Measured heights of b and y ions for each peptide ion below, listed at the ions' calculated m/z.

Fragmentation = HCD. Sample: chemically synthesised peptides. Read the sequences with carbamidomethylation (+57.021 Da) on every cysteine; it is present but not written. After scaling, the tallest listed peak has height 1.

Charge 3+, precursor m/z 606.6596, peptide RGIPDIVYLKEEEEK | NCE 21
{276.155, 0.75} = y2
{534.266, 0.50} = y8^2+
{539.294, 0.50} = b5
{640.343, 0.75} = y10^2+
{652.378, 0.50} = b6
{751.446, 0.50} = b7
{771.912, 1.00} = b13^2+
{791.378, 0.50} = y6
{836.433, 0.25} = b14^2+
{1067.526, 0.25} = y8

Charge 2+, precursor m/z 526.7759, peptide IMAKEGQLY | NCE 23
{182.081, 0.25} = y1
{245.132, 0.29} = b2
{295.165, 0.11} = y2
{316.169, 0.04} = b3
{379.697, 0.06} = b7^2+
{436.239, 0.16} = b8^2+
{470.234, 0.06} = y8^2+
{573.307, 0.01} = b5
{609.288, 0.02} = y5
{630.328, 0.01} = b6
{737.383, 0.09} = y6
{758.387, 0.29} = b7
{808.420, 1.00} = y7
{871.471, 0.29} = b8
{939.460, 0.32} = y8

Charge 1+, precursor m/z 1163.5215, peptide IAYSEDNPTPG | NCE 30
{173.092, 1.00} = y2
{185.128, 0.10} = b2
{274.140, 0.08} = y3
{348.192, 0.15} = b3
{371.193, 0.36} = y4
{435.224, 0.12} = b4
{485.235, 0.13} = y5
{679.293, 0.29} = b6
{793.336, 0.42} = b7
{890.389, 0.12} = b8
{991.437, 0.12} = b9

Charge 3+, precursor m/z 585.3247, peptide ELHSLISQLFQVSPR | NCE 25
{175.119, 0.04} = y1
{243.134, 0.02} = b2
{272.172, 0.23} = y2
{293.669, 0.10} = y5^2+
{347.200, 0.05} = b6^2+
{359.204, 0.66} = y3
{367.203, 0.32} = y6^2+
{380.193, 0.03} = b3
{423.745, 0.06} = y7^2+
{454.745, 0.18} = b8^2+
{458.272, 0.87} = y4
{467.225, 0.04} = b4
{487.775, 0.03} = y8^2+
{511.287, 0.27} = b9^2+
{580.309, 0.12} = b5
{584.822, 0.12} = b10^2+
{586.331, 1.00} = y5
{648.851, 0.05} = b11^2+
{693.393, 0.27} = b6
{698.385, 0.04} = b12^2+
{733.399, 0.90} = y6
{780.425, 0.10} = b7
{846.483, 0.25} = y7
{908.484, 0.49} = b8
{1021.568, 0.42} = b9
{1168.636, 0.13} = b10
{1296.695, 0.03} = b11

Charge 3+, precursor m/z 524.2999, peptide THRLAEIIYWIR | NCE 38
{175.119, 0.43} = y1
{198.111, 0.03} = b3^2+
{239.114, 0.17} = b2
{254.653, 0.04} = b4^2+
{288.203, 0.13} = y2
{290.172, 0.15} = b5^2+
{354.693, 0.40} = b6^2+
{395.215, 0.07} = b3
{411.235, 0.10} = b7^2+
{474.282, 0.36} = y3
{508.299, 0.03} = b4
{579.336, 0.10} = b5
{637.346, 1.00} = y4
{666.893, 0.25} = y10^2+
{708.379, 0.99} = b6
{735.422, 0.05} = y11^2+
{750.430, 0.39} = y5
{821.463, 0.37} = b7
{863.514, 0.08} = y6
{934.547, 0.07} = b8

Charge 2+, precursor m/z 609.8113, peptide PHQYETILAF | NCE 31
{166.086, 0.68} = y1
{235.119, 0.10} = b2
{237.123, 0.67} = y2
{350.207, 0.07} = y3
{363.178, 0.13} = b3
{378.669, 0.17} = b6^2+
{435.211, 0.19} = b7^2+
{491.753, 0.07} = b8^2+
{526.241, 0.05} = b4
{655.283, 0.19} = b5
{756.331, 0.59} = b6
{869.415, 1.00} = b7
{982.499, 0.39} = b8
{1053.536, 0.12} = b9

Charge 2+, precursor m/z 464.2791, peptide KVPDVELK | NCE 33
{147.113, 0.16} = y1
{228.171, 0.10} = b2
{260.197, 0.16} = y2
{350.697, 0.16} = y6^2+
{389.239, 0.06} = y3
{488.308, 0.19} = y4
{603.335, 0.09} = y5
{668.361, 0.01} = b6
{700.388, 1.00} = y6
{799.456, 0.09} = y7

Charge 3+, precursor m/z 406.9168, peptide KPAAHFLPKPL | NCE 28
{132.102, 0.02} = y1
{226.155, 0.45} = b2
{227.655, 0.03} = y4^2+
{229.155, 1.00} = y2
{253.148, 0.10} = b5^2+
{326.682, 0.14} = b6^2+
{357.250, 0.04} = y3
{368.229, 0.04} = b4
{383.224, 0.07} = b7^2+
{426.261, 0.05} = y7^2+
{431.750, 0.05} = b8^2+
{454.302, 0.29} = y4
{461.779, 0.04} = y8^2+
{495.798, 0.02} = b9^2+
{497.298, 0.06} = y9^2+
{505.288, 0.21} = b5
{545.824, 0.69} = y10^2+
{567.386, 0.10} = y5
{652.357, 0.06} = b6
{714.455, 0.06} = y6
{765.441, 0.08} = b7
{851.514, 0.02} = y7
{862.493, 0.10} = b8

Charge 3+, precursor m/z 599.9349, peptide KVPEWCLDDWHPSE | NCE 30
{148.060, 0.15} = y1
{228.171, 0.46} = b2
{235.092, 0.08} = y2
{320.676, 0.19} = b5^2+
{325.223, 0.04} = b3
{332.145, 0.53} = y3
{385.659, 0.03} = y6^2+
{400.692, 0.34} = b6^2+
{443.172, 0.05} = y7^2+
{454.266, 0.35} = b4
{457.234, 0.06} = b7^2+
{469.204, 0.24} = y4
{499.714, 0.09} = y8^2+
{579.730, 0.09} = y9^2+
{640.345, 0.23} = b5
{655.283, 0.39} = y5
{672.769, 0.04} = y10^2+
{770.310, 0.37} = y6
{782.356, 0.04} = b12^2+
{785.817, 0.27} = y12^2+
{800.376, 0.46} = b6
{885.337, 1.00} = y7
{913.460, 0.06} = b7
{998.421, 0.53} = y8
{1143.514, 0.03} = b9
{1158.452, 0.10} = y9
{1344.531, 0.03} = y10

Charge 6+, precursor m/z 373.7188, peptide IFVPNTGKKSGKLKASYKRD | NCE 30
{134.045, 0.09} = y1
{209.624, 0.02} = y3^2+
{261.160, 1.00} = b2
{290.146, 0.16} = y2
{291.156, 0.11} = y4^2+
{334.672, 0.21} = y5^2+
{358.210, 0.06} = b10^3+
{360.228, 0.23} = b3
{370.190, 0.24} = y6^2+
{377.217, 0.03} = b11^3+
{389.228, 0.07} = y10^3+
{418.241, 0.63} = y3
{434.238, 0.39} = y7^2+
{457.281, 0.07} = b4
{460.937, 0.10} = y12^3+
{490.780, 0.25} = y8^2+
{503.635, 0.08} = y13^3+
{522.642, 0.30} = y14^3+
{554.827, 0.09} = y9^2+
{556.325, 0.56} = y15^3+
{581.304, 0.31} = y4
{583.338, 0.36} = y10^2+
{594.339, 0.42} = y16^3+
{626.690, 0.06} = y17^3+
{626.854, 0.60} = y11^2+
{668.336, 0.66} = y5
{690.902, 0.36} = y12^2+
{739.373, 0.98} = y6
{754.949, 0.04} = y13^2+
{783.460, 0.12} = y14^2+
{833.984, 0.03} = y15^2+
{867.468, 0.30} = y7
{980.552, 0.12} = y8
{1252.701, 0.02} = y11

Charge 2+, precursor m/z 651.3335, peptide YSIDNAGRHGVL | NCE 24
{132.102, 0.05} = y1
{251.103, 0.14} = b2
{412.230, 0.06} = y8^2+
{425.251, 0.06} = y4
{469.744, 0.08} = y9^2+
{479.214, 0.12} = b4
{507.741, 0.10} = b9^2+
{526.286, 0.39} = y10^2+
{536.252, 0.50} = b10^2+
{569.802, 0.29} = y11^2+
{585.786, 1.00} = b11^2+
{638.373, 0.20} = y6
{709.410, 0.08} = y7
{823.453, 0.21} = y8
{877.416, 0.08} = b8
{938.480, 0.32} = y9
{1014.475, 0.08} = b9
{1051.564, 0.11} = y10
{1170.565, 0.07} = b11

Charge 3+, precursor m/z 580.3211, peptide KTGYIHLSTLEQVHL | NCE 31
{132.102, 0.08} = y1
{230.150, 0.04} = b2
{269.161, 1.00} = y2
{350.692, 0.68} = b6^2+
{368.229, 0.15} = y3
{369.711, 0.02} = y6^2+
{407.235, 0.20} = b7^2+
{420.235, 0.02} = y7^2+
{450.235, 0.04} = b4
{450.751, 0.17} = b8^2+
{496.288, 0.09} = y4
{501.274, 0.07} = b9^2+
{520.293, 0.01} = y9^2+
{557.816, 0.06} = b10^2+
{563.319, 0.31} = b5
{588.822, 0.23} = y10^2+
{622.338, 0.19} = b11^2+
{625.330, 0.22} = y5
{645.364, 0.06} = y11^2+
{686.367, 0.27} = b12^2+
{700.378, 0.40} = b6
{726.896, 0.07} = y12^2+
{735.901, 0.08} = b13^2+
{738.414, 0.17} = y6
{755.407, 0.21} = y13^2+
{805.930, 0.48} = y14^2+
{813.462, 0.04} = b7
{839.462, 0.19} = y7
{900.494, 0.02} = b8
{926.494, 0.52} = y8
{1039.578, 0.18} = y9
{1176.637, 0.07} = y10
{1243.668, 0.06} = b11
{1371.727, 0.01} = b12